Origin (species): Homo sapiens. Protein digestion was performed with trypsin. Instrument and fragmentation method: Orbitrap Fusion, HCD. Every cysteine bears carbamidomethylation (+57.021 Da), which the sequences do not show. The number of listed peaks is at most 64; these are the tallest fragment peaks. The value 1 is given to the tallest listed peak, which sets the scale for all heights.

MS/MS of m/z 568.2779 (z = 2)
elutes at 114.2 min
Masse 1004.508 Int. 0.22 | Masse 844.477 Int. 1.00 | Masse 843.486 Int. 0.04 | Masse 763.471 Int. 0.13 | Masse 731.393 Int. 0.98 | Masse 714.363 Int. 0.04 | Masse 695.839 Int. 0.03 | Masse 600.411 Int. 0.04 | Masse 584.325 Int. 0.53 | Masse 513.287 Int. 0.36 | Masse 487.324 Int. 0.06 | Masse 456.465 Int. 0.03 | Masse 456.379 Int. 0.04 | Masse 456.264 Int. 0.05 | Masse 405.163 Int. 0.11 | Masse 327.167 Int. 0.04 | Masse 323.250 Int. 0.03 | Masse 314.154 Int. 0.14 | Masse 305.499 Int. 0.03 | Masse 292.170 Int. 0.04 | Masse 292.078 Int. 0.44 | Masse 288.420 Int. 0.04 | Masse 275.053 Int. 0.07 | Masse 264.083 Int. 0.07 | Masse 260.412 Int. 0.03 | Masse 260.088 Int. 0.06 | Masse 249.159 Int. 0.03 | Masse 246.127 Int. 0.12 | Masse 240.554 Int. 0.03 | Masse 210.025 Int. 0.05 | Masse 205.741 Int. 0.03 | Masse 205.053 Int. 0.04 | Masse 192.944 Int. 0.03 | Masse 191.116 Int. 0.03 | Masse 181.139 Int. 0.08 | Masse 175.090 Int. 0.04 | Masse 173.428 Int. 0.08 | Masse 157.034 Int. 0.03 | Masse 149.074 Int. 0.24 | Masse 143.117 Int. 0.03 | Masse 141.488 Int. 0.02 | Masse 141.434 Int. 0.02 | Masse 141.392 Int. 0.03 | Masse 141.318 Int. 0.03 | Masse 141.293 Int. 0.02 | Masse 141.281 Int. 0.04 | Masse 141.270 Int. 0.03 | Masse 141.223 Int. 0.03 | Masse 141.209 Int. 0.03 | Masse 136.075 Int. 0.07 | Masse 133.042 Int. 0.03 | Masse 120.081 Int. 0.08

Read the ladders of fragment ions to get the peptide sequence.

Precursor record: m/z 568.2779 | charge 2+ | neutral mass 1134.541 Da.

Starting from water plus a proton (19.018), the y series reads from the C-terminus:
y1 181.139: +162.121 = R(+6.02)
y3 456.264: +275.125 = tentatively F + Q, or K + M(+15.99), order unknown
y4 513.287: +57.023 = G
y5 584.325: +71.038 = A
y6 731.393: +147.068 = F
y7 844.477: +113.084 = L/I
y8 1004.508: +160.031 = C(+57.02)
MH+ minus the last y ion: 131.04 = M

With a proton (1.007) as the starting point, the b ladder from the N-terminus reads:
b2 292.078: +291.071 = tentatively C(+57.02) + M, order unknown
b3 405.163: +113.085 = L/I

Partial sequence: MCLFAG<275.125>R[+6.0201]. Any L could be I.

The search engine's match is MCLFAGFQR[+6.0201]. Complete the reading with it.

275.125 Da is FQ, whose residues add up to 275.127.
The whole peptide comes to 1134.541 Da, against 1134.541 measured.

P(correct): 99%
Annotated peaks:
mz,ion
120.081,imm(F)
133.042,imm(C(cam))
181.139,y1
264.083,a2
292.078,b2
292.170,y2-NH3
405.163,b3
456.264,y3
513.287,y4
584.325,y5
714.363,y6-NH3
731.393,y6
844.477,y7
1004.508,y8